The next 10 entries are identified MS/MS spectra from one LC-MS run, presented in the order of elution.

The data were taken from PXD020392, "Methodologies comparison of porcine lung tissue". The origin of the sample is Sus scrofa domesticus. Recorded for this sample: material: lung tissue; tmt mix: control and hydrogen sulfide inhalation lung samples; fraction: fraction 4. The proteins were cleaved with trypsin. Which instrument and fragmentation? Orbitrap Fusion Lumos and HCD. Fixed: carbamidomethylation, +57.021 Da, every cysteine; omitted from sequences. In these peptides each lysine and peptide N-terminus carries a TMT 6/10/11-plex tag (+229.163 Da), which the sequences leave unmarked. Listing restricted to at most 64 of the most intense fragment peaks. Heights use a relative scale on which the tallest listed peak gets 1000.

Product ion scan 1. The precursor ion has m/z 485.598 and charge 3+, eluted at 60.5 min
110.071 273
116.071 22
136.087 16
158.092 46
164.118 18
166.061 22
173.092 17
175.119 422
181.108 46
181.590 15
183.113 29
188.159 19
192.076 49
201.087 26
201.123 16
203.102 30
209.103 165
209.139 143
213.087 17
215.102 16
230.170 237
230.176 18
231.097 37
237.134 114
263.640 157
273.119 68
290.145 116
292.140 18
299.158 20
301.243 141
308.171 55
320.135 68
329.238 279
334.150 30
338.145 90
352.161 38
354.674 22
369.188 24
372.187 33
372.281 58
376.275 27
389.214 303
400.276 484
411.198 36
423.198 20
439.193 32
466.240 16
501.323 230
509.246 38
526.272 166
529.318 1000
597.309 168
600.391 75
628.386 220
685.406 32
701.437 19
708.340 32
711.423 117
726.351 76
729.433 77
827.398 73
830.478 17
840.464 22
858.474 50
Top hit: VAEVTEAHVDR [99%]
Calculated mass: 1453.7728 Da
Labelled peaks:
110.071	imm H
158.092	y1-NH3
173.092	AE-CO internal
175.119	y1
181.108	AH-CO internal
183.113	VT-H2O internal
201.087	AE internal
201.123	VT internal
203.102	TE-CO internal
209.103	AH internal
209.139	HV-CO internal
213.087	TE-H2O internal
215.102	VD internal
230.170	cleaved tag
231.097	TE internal
237.134	HV internal
263.640	y4^2+
273.119	y2-NH3
290.145	y2
299.158	y5^2+
301.243	a1
308.171	AHV internal
320.135	EAH-H2O internal
329.238	b1
338.145	EAH internal
352.161	HVD internal
354.674	y6-H2O^2+
372.187	y3-NH3
372.281	a2
389.214	y3
400.276	b2
423.198	AHVD internal
439.193	TEAH internal
501.323	a3
509.246	y4-NH3
526.272	y4
529.318	b3
597.309	y5
600.391	a4
628.386	b4
701.437	a5
708.340	y6-H2O
711.423	b5-H2O
726.351	y6
729.433	b5
827.398	y7
830.478	a6
840.464	b6-H2O
858.474	b6

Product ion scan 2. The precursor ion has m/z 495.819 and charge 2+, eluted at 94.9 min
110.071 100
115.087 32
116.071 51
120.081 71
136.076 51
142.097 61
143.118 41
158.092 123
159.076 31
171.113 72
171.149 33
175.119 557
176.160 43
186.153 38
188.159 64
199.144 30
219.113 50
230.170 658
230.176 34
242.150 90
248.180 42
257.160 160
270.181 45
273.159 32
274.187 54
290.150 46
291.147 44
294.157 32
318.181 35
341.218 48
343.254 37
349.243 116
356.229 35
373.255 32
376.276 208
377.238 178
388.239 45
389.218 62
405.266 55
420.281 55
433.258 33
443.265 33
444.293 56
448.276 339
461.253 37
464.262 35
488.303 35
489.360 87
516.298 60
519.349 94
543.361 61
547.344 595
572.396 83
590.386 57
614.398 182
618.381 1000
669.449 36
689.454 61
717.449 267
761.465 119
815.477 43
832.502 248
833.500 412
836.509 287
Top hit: LFGAVVR [90%]
Calculated mass: 989.6225 Da
Labelled peaks:
120.081	imm F
158.092	y1-NH3
175.119	y1
230.170	cleaved tag
257.160	y2-NH3
270.181	AVV internal
274.187	y2
343.254	b1
356.229	y3-NH3
373.255	y3
444.293	y4
519.349	a3
547.344	b3
590.386	a4
618.381	b4
689.454	a5
717.449	b5

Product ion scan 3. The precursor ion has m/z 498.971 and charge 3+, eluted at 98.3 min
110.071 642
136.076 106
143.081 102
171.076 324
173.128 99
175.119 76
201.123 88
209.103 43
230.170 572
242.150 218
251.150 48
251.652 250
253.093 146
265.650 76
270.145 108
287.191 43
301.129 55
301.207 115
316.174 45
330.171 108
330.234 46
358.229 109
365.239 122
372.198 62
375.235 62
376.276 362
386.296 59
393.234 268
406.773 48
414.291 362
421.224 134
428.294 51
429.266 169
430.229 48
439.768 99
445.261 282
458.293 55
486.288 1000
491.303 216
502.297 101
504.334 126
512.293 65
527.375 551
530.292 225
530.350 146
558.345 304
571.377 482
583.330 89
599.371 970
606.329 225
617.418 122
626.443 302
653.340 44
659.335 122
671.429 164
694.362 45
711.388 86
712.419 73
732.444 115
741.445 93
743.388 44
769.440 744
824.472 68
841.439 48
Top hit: TNLLLQAHLSR [99%]
Calculated mass: 1493.8881 Da
Labelled peaks:
110.071	imm H
175.119	y1
230.170	cleaved tag
375.235	y3
445.261	b2
512.293	y4
530.350	a3
558.345	b3
583.330	y5
671.429	b4
694.362	y6-NH3
711.388	y6
824.472	y7
Likely also present: ALLVHDLQK (3+), giving y1 376.276, b2 414.291, y2 504.334, b3 527.375, y3 617.418, b4 626.443, y4 732.444

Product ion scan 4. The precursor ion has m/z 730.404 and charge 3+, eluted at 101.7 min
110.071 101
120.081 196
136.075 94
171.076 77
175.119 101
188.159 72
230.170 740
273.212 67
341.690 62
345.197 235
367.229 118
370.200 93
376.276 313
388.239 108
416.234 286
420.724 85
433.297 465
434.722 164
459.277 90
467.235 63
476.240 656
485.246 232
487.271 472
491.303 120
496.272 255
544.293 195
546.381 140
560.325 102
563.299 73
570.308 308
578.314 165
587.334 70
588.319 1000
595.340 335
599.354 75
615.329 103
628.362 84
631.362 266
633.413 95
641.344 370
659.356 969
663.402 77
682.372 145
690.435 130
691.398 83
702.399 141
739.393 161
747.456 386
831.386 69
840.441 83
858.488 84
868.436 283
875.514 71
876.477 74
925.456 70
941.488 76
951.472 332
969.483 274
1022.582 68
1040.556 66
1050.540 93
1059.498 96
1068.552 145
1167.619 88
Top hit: HEVSGETVVFQGGSLGK [99%]
Calculated mass: 2188.1894 Da
Labelled peaks:
110.071	imm H
120.081	imm F
230.170	cleaved tag
341.690	b4^2+
367.229	b1
370.200	b5^2+
376.276	y1
433.297	y2
434.722	b6^2+
476.240	b7-H2O^2+
485.246	b7^2+
496.272	b2
546.381	y3
595.340	b3
633.413	y4
682.372	b4
690.435	y5
739.393	b5
747.456	y6
840.441	a6
858.488	y7-NH3
868.436	b6
875.514	y7
941.488	a7
951.472	b7-H2O
969.483	b7
1022.582	y8
1040.556	a8
1050.540	b8-H2O
1068.552	b8
1167.619	b9

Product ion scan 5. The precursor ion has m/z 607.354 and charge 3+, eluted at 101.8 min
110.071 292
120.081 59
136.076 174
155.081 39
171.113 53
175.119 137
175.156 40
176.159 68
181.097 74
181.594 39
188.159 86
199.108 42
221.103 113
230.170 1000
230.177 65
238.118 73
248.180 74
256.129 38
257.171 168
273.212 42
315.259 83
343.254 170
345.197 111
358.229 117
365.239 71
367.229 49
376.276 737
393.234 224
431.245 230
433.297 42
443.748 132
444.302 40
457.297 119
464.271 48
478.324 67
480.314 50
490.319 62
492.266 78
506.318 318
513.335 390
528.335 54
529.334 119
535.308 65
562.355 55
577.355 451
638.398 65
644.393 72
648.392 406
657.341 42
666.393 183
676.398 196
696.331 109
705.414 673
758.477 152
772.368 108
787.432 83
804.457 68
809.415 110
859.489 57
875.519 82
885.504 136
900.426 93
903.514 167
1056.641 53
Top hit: YLAAGPTIQYHK [99%]
Calculated mass: 1819.0398 Da
Labelled peaks:
110.071	imm H
136.076	imm Y
155.081	GP internal
171.113	PT-CO internal
181.097	PT-H2O internal
199.108	PT internal
230.170	cleaved tag
238.118	GPT-H2O internal
256.129	GPT internal
257.171	y2^2+
365.239	a1
376.276	y1
393.234	b1
478.324	a2
506.318	b2
513.335	y2
577.355	b3
648.392	b4
676.398	y3
705.414	b5
787.432	y4-NH3
804.457	y4
875.519	a7
885.504	b7-H2O
903.514	b7
Likely also present: SNPEDQILYQTER (3+), giving y1 175.119, b2 431.245, b4 657.341, y5 696.331, b5 772.368, y6 809.415, b6 900.426

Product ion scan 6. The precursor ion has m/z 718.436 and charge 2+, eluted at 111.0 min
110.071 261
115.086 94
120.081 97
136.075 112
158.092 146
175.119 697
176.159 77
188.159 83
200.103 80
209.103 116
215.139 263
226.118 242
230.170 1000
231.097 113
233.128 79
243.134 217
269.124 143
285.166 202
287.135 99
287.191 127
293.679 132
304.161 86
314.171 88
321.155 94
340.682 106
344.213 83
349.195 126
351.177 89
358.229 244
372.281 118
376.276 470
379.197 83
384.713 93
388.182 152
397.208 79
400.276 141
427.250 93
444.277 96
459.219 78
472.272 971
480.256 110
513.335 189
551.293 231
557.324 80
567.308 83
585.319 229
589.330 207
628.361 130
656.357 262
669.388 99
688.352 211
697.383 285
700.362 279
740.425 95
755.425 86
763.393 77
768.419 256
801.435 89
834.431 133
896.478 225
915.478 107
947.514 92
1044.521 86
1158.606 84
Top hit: GFGQGSALLK [90%]
Calculated mass: 1434.8600 Da
Labelled peaks:
120.081	imm F
230.170	cleaved tag
287.191	b1
376.276	y1
763.393	b6
834.431	b7
947.514	b8

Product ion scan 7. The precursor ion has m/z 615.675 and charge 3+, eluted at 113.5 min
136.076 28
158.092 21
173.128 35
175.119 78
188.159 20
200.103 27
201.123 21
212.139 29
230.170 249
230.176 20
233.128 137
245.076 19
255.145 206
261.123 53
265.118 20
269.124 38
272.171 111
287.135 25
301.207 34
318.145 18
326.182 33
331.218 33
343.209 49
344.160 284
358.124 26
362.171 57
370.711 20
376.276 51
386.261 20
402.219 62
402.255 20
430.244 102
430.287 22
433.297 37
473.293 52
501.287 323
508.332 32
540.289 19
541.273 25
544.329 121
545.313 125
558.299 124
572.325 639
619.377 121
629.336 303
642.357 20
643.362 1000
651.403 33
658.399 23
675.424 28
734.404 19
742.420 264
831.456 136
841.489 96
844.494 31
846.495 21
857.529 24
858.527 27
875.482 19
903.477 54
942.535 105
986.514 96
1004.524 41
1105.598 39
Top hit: AEAAAPYTVLAQSAPR [99%]
Calculated mass: 1843.9995 Da
Labelled peaks:
136.076	imm Y
158.092	y1-NH3
173.128	TV-CO internal
175.119	y1
200.103	AQ internal
201.123	TV internal
230.170	cleaved tag
233.128	PY-CO internal
255.145	y2-NH3
261.123	PY internal
265.118	YT internal
269.124	AQS-H2O internal
272.171	y2
287.135	AQS internal
301.207	b1
326.182	y3-NH3
343.209	y3
344.160	PYT-H2O internal
362.171	PYT internal
402.255	a2
473.293	a3
501.287	b3
540.289	y5-H2O
541.273	y5-NH3
544.329	a4
558.299	y5
572.325	b4
629.336	y6
643.362	b5
742.420	y7
841.489	y8
875.482	a7
903.477	b7
942.535	y9
986.514	b8-H2O
1004.524	b8
1105.598	y10
Likely also present: TVDLKPDWGK (3+), giving y1 376.276, b2 430.287, y2 433.297, b3 545.313, y3 619.377, b4 658.399, y4 734.404, y5 831.456

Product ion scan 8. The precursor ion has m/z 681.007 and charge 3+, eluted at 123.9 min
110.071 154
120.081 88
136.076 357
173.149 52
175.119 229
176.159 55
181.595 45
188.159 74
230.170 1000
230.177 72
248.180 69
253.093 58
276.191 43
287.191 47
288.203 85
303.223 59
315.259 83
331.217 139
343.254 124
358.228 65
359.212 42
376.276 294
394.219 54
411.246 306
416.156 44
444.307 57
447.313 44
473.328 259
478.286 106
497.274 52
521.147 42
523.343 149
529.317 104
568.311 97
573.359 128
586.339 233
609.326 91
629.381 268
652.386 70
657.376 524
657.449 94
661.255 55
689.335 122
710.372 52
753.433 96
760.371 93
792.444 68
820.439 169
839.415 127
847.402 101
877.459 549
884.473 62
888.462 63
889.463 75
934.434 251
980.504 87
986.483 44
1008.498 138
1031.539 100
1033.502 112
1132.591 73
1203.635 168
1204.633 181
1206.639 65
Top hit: LQESCSVCLAGLDGFR [90%]
Calculated mass: 2039.9971 Da
Labelled peaks:
120.081	imm F
175.119	y1
181.595	y3-NH3^2+
230.170	cleaved tag
315.259	a1
343.254	b1
847.402	b5
934.434	b6
1008.498	y9
1033.502	b7

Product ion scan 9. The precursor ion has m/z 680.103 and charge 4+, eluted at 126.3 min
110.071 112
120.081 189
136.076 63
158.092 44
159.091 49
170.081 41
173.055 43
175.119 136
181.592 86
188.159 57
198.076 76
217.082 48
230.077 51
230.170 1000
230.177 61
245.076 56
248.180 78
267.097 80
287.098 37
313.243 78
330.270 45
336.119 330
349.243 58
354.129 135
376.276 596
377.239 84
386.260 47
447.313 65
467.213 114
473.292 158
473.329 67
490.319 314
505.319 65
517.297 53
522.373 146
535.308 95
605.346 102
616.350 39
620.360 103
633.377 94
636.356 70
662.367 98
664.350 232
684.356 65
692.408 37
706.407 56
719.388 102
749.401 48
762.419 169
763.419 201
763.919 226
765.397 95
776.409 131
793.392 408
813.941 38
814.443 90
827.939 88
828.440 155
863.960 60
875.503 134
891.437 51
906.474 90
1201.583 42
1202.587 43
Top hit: FGTEELFKDEATDGGGDNK [99%]
Calculated mass: 2716.3800 Da
Labelled peaks:
120.081	imm F
230.077	DGG internal
230.170	cleaved tag
287.098	GDN internal
349.243	a1
376.276	y1
377.239	b1
473.292	y2-NH3
490.319	y2
517.297	b3-H2O
535.308	b3
605.346	y3
620.360	FKD internal
636.356	a4
662.367	y4
664.350	b4
719.388	y5
749.401	FKDE internal
763.419	b9^2+
763.919	b9^2+ isotope
765.397	a5
776.409	y6
793.392	b5
827.939	b10^2+
828.440	b10^2+ isotope
891.437	y7
906.474	b6

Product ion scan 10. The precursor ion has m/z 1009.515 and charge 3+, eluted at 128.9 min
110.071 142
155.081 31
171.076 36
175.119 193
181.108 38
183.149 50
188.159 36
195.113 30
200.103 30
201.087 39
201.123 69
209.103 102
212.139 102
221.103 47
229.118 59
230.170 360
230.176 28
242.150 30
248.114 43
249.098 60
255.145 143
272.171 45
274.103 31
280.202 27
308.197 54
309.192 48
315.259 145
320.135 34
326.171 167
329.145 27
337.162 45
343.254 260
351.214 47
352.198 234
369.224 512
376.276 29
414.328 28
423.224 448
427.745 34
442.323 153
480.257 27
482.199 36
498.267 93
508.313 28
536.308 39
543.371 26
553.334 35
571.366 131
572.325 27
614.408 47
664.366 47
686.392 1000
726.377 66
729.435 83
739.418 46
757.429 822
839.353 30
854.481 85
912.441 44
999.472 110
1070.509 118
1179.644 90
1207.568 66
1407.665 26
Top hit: IVEDAPPIDLQAEAQHASGEVEEPPR [99%]
Calculated mass: 3025.5195 Da
Labelled peaks:
110.071	imm H
175.119	y1
181.108	HA-CO internal
195.113	PP internal
200.103	QA internal
201.087	AE internal
201.123	VE-CO internal
209.103	HA internal
229.118	VE internal
230.170	cleaved tag
242.150	LQ internal
255.145	y2-NH3
272.171	y2
274.103	SGE internal
308.197	PPI internal
315.259	a1
326.171	PID internal
329.145	QAE internal
337.162	AQH internal
343.254	b1
351.214	y3-H2O
352.198	y3-NH3
369.224	y3
414.328	a2
423.224	PPID internal
442.323	b2
480.257	y4-H2O
498.267	y4
536.308	PPIDL internal
543.371	a3
571.366	b3
664.366	PPIDLQ internal
686.392	b4
726.377	y6
729.435	a5
739.418	b5-H2O
757.429	b5
854.481	b6
912.441	y8
999.472	y9
1070.509	y10
1179.644	b9
1207.568	y11